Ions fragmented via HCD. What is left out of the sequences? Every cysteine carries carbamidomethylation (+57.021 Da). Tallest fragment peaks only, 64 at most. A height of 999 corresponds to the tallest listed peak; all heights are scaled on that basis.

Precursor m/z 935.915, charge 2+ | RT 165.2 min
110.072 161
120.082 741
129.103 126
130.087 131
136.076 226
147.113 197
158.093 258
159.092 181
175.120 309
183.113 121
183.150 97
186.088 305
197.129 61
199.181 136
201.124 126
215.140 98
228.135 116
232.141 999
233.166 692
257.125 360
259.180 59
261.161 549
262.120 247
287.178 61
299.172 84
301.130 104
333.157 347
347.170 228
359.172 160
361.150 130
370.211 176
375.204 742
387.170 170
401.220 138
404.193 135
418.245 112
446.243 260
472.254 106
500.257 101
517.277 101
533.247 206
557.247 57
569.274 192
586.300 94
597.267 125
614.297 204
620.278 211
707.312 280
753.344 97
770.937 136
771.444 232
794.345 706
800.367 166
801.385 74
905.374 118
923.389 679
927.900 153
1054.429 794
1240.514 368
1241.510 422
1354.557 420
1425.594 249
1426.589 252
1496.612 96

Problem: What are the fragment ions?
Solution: y1 +R = 175.120 | y2 +G = 232.141 | y3 +D = 347.170 | y4 +W = 533.247 | y5 +S = 620.278 | y6 +S = 707.312 | y7 +S = 794.345 | y8 +E = 923.389 | y9 +M = 1054.429 | y10 +W = 1240.514 | y11 +N = 1354.557 | y12 +A = 1425.594 | y13 +A = 1496.612 | b2 +LF = 261.161 | b3 +N = 375.204 | b4 +A = 446.243 | b5 +A = 517.277 | y1-NH3 = 158.093 | y8-H2O = 905.374 | b5-NH3 = 500.257 | b6-NH3 = 614.297 | b7-NH3 = 800.367 | a2 = 233.166 | a4 = 418.245 | int NA = 186.088 | int NAA = 257.125 | int FN = 262.120 | int NW = 301.130 | int FNA = 333.157 | int SSW = 361.150 | int FNAA = 404.193 | Imm-F = 120.082 | Imm-W = 159.092 | y10 iso1 = 1241.510 | y12 iso1 = 1426.589

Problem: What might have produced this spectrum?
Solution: LFNAANWMESSSWDGR (confidence 0.99)

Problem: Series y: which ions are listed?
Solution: y1, y2, y3, y4, y5, y6, y7, y8, y9, y10, y11, y12 and y13.

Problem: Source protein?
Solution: Hydroxymethylglutaryl-CoA synthase, mitochondrial (HMGCS2, P54868), residues 173 to 188.

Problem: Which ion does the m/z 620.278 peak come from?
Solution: Assignment for m/z 620.278: y5, i.e. the last 5 residues (SWDGR), charge 1+.